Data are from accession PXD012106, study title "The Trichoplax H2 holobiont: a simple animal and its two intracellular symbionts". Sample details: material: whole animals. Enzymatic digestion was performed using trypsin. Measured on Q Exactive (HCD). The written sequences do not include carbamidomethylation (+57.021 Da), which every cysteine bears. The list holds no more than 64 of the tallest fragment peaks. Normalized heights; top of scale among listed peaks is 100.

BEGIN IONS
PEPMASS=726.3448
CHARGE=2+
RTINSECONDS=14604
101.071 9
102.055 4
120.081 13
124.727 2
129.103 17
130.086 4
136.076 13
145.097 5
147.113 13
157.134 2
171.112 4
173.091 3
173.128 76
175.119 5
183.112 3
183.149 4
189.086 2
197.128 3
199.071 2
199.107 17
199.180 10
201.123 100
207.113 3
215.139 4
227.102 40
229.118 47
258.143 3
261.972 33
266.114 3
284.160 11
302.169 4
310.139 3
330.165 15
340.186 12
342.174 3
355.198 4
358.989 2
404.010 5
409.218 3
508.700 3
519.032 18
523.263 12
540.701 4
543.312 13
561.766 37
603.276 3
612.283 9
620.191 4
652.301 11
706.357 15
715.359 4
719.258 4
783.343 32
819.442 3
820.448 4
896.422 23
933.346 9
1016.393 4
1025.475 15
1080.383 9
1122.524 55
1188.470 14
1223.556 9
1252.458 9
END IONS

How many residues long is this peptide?
Peptide length = 12 residues.

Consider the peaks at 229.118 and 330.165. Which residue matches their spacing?
The spacing of 101.047 matches threonine (T), whose residue mass is 101.048.

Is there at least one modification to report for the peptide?
No, none to report.

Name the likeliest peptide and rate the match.
DITPEIMENSFR, probability 0.99

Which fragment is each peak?
E immonium	102.06
F immonium	120.08
int. TP-CO	171.11
y1	175.12
int. IT-H2O	197.13
int. TP	199.11
a2	201.12
int. IT	215.14
int. PE	227.10
b2	229.12
a3	302.17
b3	330.17
int. PEI	340.19
y3	409.22
y4	523.26
y9 2+	561.77
y10-H2O 2+	603.28
y10 2+	612.28
y5	652.30
y6	783.34
y7	896.42
y8	1025.48
y9	1122.52
y10	1223.56

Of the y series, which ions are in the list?
y1, y3, y4, y5, y6, y7, y8, y9 and y10.

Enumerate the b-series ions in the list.
b2 and b3.

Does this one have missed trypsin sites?
Zero.